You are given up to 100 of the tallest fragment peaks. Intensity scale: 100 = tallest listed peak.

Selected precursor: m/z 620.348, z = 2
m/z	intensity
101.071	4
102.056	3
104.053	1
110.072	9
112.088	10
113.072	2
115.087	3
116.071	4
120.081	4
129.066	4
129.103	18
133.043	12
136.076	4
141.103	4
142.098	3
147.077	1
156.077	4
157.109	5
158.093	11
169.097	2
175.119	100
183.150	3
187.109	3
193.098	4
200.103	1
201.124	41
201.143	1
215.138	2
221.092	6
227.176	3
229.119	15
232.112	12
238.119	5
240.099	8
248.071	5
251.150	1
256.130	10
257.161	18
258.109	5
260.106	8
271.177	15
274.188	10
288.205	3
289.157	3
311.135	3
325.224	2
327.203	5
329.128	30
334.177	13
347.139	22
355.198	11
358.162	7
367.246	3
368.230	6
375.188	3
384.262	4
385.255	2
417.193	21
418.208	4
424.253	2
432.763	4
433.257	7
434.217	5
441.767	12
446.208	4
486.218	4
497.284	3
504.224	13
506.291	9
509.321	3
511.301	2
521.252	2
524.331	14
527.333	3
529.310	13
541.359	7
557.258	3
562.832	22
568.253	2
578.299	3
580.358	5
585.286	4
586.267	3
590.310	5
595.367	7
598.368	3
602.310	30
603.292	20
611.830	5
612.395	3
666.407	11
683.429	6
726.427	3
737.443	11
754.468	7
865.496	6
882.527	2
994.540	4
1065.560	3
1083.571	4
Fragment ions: Imm-Q 101.07; Imm-E 102.06; Imm-R-NH3 112.09; y1-H2O 157.11; y1-NH3 158.09; y1 175.12; a2 201.12; b2 229.12; b3 358.16; internal-PLR 367.25; y8-NH3++ 433.26; y8++ 441.77; b4 486.22; y9-H2O++ 497.28; y9++ 506.29; y4-NH3 524.33; y4 541.36; b5 557.26; y10++ 562.83; y5-NH3 595.37; precursor-NH3++ 611.83; y5 612.40; y6-NH3 666.41; y6 683.43; y7-NH3 737.44; y7 754.47; y8-NH3 865.50; y8 882.53; y9-NH3 994.54; b10 1065.56
Sequence: DIEQAAAPLRR
How sure: 90%
Other contenders: none in contention
PTMs: none
Formula: C52H90N18O17
Monoisotopic mass: 1238.6731 Da
Matched intensity: 43%
Protein match: Small ribosomal subunit protein mS35 (rsm24, Q1K5Z0)
Location: 108-118
Species: Neurospora crassa
Order not shown by the fragments: P8-R10

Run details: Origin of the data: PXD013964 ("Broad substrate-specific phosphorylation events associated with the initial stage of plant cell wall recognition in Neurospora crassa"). In terms of species, the sample is from Neurospora crassa. Sample details: strain: FGSC 2489; genotype: wild type; medium: Vogel's salts, pre-grown on 2% sucrose; treatment: cellobiose; dose: 0.5%; time: 2 minute. Protease used: trypsin. The peptides were measured on Q Exactive.